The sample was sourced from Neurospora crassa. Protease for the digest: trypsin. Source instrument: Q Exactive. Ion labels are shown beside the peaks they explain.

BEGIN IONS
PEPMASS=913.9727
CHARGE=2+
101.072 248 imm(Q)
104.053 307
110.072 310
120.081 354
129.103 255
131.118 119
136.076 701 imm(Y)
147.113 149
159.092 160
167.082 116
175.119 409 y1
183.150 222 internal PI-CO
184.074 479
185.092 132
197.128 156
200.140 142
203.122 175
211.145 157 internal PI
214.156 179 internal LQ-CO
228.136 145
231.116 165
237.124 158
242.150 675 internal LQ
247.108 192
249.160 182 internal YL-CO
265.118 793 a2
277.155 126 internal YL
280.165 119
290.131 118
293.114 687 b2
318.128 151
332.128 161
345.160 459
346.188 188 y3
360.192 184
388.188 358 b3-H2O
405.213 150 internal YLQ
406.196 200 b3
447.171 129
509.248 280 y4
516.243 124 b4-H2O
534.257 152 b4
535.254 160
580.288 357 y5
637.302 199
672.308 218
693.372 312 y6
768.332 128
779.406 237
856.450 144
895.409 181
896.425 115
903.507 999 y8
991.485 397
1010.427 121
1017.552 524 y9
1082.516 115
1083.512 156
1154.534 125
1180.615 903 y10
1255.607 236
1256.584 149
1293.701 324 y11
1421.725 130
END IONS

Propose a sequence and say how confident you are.
1) EYLQIYNPILAYGNR [99%]

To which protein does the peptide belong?
Methylenetetrahydrofolate dehydrogenase [NAD(+)] (NCU00963, V5IRP0), residues 166 to 180.